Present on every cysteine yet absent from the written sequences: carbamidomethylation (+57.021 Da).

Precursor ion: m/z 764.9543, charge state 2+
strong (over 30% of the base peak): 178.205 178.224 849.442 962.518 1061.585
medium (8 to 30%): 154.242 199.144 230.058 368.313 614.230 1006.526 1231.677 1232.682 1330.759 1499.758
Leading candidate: VVVGIVLWNIFNR
P(correct): 90%
Other candidates: n/a
Molecular formula: C74H117N19O16; Calculated monoisotopic mass: 1527.8926 Da; Precursor mass error: +1.0 ppm; Share of listed intensity explained: 45%; From protein: Apoptosis-inducing factor 1, mitochondrial (AIFM1, O95831); Location: 572-584; Organism: Homo sapiens; Order taken from the database: G4-I5, W8-R13
Assigned peaks: b2+ 199.144, y6+ 849.442, y7+ 962.518, y8+ 1061.585, y10+ 1231.677, y10+ iso1 1232.682, y11+ 1330.759

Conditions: Derived from Homo sapiens. Digestion enzyme: trypsin. Measured on Orbitrap Fusion Lumos (HCD).